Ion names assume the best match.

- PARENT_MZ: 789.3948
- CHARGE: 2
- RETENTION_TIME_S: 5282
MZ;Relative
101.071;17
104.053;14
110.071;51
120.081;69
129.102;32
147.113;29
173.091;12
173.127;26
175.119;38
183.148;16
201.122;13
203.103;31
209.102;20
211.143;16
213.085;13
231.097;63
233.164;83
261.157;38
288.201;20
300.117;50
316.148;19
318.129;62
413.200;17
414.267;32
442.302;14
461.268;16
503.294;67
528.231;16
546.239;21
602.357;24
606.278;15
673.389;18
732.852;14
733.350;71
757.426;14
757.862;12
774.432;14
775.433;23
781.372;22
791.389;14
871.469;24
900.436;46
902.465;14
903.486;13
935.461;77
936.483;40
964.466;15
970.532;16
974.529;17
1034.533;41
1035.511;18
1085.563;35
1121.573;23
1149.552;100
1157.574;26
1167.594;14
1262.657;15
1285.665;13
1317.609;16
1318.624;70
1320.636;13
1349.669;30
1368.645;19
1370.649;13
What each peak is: 175.119 (y1 +R); 288.201 (y2 +I); 503.294 (y5 +GSA); 231.097 (b2 +TE); 318.129 (b3 +S); 546.239 (b5 +ID); 213.085 (b2-H2O); 300.117 (b3-H2O); 413.200 (b4-H2O); 528.231 (b5-H2O); 203.103 (a2); 316.148 (SID internal); 104.053 (immonium M)
Top hit: TESIDVMDAIGSAIR (fairly high, 90%)
Modifications: none
Molecular formula: C65H112N18O25S
Explained intensity: 23%
Cleavages seen: 6 of 14
Protein match: NADH-quinone oxidoreductase (nqo, A0A2K9Z0V0)
Residues the ladder does not order: T1-E2, I4-D5, V6-I10, G11-A13

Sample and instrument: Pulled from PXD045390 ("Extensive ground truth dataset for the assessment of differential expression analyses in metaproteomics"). The proteins were cleaved with trypsin. Fragment spectra were generated by HCD and measured on Orbitrap Exploris 480.